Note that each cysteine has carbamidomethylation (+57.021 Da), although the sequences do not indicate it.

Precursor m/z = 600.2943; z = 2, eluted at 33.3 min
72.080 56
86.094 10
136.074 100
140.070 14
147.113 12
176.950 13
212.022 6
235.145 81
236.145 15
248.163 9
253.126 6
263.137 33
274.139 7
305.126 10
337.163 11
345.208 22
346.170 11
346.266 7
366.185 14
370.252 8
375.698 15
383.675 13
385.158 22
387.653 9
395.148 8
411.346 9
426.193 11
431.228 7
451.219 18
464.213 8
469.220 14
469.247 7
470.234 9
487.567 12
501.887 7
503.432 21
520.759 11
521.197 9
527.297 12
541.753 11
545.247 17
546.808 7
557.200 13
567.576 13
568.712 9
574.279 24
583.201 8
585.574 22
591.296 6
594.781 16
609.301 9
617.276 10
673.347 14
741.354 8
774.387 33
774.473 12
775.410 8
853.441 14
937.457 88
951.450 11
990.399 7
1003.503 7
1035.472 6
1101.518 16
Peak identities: y1 +K (147.113), y2 +T (248.163), y3 +P (345.208), y5 +DN (574.279), y6 +V (673.347), y7 +T (774.387), y8 +Y (937.457), b2 +VY (263.137), b3 +Y (426.193), b6 +TVD (741.354), y9-H2O^2 (541.753), b9-H2O (1035.472), a2 (235.145), p-H2O^2 (591.296), V immonium (72.080), Y immonium (136.074), a2 M+1 (236.145)
Peptide: VYYTVDNPTK
Assignment confidence: fairly high
Mods: none
Elemental formula: C55H82N12O18
Calculated mass: 1198.5870 Da
Precursor mass error: -10.8 ppm
Intensity explained: 50%
Cleavages seen: 8 of 9
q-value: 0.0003
Order not shown by the fragments: V1-Y2

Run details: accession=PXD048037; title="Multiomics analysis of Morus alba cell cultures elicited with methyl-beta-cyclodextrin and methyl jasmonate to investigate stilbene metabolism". The sample under study is from Morus alba. Conditions of this sample: material: suspension culture cells; extract: total protein, phenol extraction, tryptic digest. The proteins had been digested by trypsin. These are CID spectra acquired on 6550 iFunnel Q-TOF LC/MS.